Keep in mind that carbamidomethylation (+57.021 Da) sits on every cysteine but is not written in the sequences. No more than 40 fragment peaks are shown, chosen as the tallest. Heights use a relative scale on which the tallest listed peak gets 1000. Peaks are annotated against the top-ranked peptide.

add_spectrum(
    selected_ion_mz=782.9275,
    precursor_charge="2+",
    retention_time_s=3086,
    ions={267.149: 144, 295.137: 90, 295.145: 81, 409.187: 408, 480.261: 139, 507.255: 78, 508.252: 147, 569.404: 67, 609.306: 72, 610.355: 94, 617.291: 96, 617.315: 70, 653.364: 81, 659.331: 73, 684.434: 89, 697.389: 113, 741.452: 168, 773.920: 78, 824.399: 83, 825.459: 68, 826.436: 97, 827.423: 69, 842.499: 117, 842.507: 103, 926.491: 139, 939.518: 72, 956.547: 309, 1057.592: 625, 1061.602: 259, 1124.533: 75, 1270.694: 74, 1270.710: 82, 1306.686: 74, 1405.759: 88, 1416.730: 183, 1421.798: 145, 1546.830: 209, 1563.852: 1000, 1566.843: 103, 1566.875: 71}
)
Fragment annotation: 569.404: y5, 684.434: y6, 741.452: y7, 842.499: y8, 956.547: y9, 1057.592: y10, 1270.694: y12, 295.145: b2, 409.187: b3, 508.252: b4, 609.306: b5, 824.399: b7, 1124.533: b10, 939.518: y9-NH3, 659.331: b12-NH3++, 1416.730: b13-NH3, 267.149: a2, 480.261: a4, 773.920: precursor-H2O++
Possible sequences:
1. FFNVTNTGDKPLVL (firm, 99%)
Modifications: none
Molecular formula: C73H113N17O21
Calculated monoisotopic mass: 1563.8297 Da
Intensity explained: 49%
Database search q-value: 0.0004
Peptide ends: one end was not made by the enzyme
Residues whose order the peaks leave open: P11-L14

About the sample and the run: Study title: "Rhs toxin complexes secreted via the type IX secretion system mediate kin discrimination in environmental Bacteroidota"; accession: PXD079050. The sample was prepared from Chryseobacterium nematophagum. Recorded for this sample: material: culture supernatant (secreted proteins); time: overnight culture; extract: TCA precipitation. Peptides were generated by digestion with trypsin. Instrument = timsTOF HT.